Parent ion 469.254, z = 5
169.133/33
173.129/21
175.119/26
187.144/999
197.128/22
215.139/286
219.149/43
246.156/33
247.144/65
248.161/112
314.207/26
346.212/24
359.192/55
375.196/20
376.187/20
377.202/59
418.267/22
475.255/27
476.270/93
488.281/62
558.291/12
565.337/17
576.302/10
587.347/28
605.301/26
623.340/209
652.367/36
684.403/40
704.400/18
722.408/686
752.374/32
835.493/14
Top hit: QALHSGQNHLKEMAIPVLEAR
Conf.: 0.90
Chemical formula: C101H168N32O30S
Calculated mass: 2341.2325 Da
Share of listed intensity explained: 7%
Cleavages seen: 6 of 20
Source protein: Delta-1-pyrroline-5-carboxylate synthase (Aldh18a1, Q9Z110)
Observed mass: 2341.234 Da
Residues the ladder does not order: Q1-I15
Ions assigned:
169.133/33 unassigned
173.129/21 unassigned
175.119/26 y1
187.144/999 unassigned
197.128/22 unassigned
215.139/286 unassigned
219.149/43 unassigned
246.156/33 y2
247.144/65 unassigned
248.161/112 unassigned
314.207/26 unassigned
346.212/24 unassigned
359.192/55 unassigned
375.196/20 y3
376.187/20 unassigned
377.202/59 unassigned
418.267/22 unassigned
475.255/27 unassigned
476.270/93 unassigned
488.281/62 y4
558.291/12 unassigned
565.337/17 unassigned
576.302/10 unassigned
587.347/28 y5
605.301/26 unassigned
623.340/209 unassigned
652.367/36 unassigned
684.403/40 y6
704.400/18 unassigned
722.408/686 unassigned
752.374/32 unassigned
835.493/14 unassigned
Probably mixed in: TIVFVETK, 2+, precursor 468.77. Ions: 215.139 (b2), 248.161 (y2), 314.207 (b3), 377.202 (y3), 476.270 (y4), 623.340 (y5), 722.408 (y6), 835.493 (y7)

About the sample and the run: The sample analysed here came from Mus musculus. Recorded for this sample: material: nuclear extract; extract: GFP-trap immunoprecipitate. Proteins were digested with trypsin. How were the spectra acquired? On Q Exactive HF-X, using HCD.